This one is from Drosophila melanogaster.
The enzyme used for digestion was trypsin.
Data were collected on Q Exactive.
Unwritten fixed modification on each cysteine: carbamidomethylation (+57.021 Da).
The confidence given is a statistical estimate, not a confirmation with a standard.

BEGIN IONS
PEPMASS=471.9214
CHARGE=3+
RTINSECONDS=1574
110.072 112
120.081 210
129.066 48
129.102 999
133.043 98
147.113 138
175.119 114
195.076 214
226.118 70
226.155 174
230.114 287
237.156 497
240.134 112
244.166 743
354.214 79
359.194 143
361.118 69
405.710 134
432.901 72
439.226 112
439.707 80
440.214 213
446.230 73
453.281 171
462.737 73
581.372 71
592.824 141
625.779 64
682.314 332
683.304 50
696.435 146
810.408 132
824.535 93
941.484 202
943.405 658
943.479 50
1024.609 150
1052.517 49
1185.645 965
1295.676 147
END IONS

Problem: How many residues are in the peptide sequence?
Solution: 12 residues long.

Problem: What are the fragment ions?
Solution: 147.113 (y1 +K); 244.166 (y2 +P); 696.435 (y6); 824.535 (y7 +K); 1024.609 (y9 +AE); 592.824 (y10²⁺ +C); 230.114 (b2 +TQ); 129.102 (y1-H2O); 226.155 (y2-H2O); 1295.676 (y11-NH3); 354.214 (int KPQ); 361.118 (int CAE); 453.281 (int PQKV); 133.043 (Imm-C(cam))

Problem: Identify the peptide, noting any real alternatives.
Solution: TQCAEKPQKVPK
Certainty: 99%
Lower-ranked matches: none in contention

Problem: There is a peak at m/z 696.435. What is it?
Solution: The signal at m/z 696.435 is annotated y6: the last 6 residues (PQKVPK), charge 1+.

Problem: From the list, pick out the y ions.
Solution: y1, y2, y6, y7, y9 and y10.

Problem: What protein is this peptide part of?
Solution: AT25667p (CG5122, Q8MSL6), residues 634 to 645 (not unique: other genes encoding it, 1).

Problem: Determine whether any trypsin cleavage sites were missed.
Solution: Missed cleavages: 1; C-terminal to K9.